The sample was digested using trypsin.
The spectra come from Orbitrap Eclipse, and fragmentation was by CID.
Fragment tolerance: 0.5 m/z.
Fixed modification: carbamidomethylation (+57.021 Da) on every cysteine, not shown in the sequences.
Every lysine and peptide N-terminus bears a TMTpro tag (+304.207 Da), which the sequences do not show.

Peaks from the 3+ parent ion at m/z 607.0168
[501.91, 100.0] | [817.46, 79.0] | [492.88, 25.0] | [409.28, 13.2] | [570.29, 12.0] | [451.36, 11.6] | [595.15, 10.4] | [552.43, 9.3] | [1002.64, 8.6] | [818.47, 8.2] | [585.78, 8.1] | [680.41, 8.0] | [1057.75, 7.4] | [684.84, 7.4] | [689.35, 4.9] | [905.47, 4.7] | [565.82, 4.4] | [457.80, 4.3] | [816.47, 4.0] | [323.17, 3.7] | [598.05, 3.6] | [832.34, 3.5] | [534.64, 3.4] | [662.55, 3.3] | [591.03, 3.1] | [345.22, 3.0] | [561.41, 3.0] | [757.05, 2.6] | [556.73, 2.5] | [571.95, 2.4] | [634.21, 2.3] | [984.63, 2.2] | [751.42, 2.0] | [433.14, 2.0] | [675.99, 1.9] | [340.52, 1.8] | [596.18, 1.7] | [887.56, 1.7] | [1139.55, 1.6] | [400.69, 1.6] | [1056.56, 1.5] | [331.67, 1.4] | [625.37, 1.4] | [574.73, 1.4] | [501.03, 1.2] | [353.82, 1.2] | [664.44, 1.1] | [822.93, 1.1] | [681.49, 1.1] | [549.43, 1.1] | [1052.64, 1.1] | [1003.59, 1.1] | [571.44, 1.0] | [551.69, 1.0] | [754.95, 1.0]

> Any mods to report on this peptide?
None.

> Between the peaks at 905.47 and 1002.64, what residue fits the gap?
The residue mass of proline (P) is 97.05, which matches the gap of 97.17.

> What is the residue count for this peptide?
It contains 11 residues.

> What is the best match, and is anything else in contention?
QQQQPPGAQTK
Certainty: near certain

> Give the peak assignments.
[(451.36, "y1"), (552.43, "y2"), (680.41, "y3"), (751.42, "y4"), (905.47, "y6"), (1002.64, "y7"), (501.91, "y7^2"), (565.82, "y8^2"), (689.35, "b3"), (817.46, "b4"), (409.28, "b4^2"), (457.80, "b5^2"), (570.29, "b8^2"), (984.63, "y7-H2O"), (492.88, "y7-H2O^2"), (681.49, "y3+i"), (818.47, "b4+i"), (1003.59, "y7+i")]

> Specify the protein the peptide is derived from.
Cone-rod homeobox protein (Crx, O54751), residues 103 to 113.

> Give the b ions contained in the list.
b3, b4, b5 and b8.

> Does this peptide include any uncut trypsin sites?
Missed cleavages: none.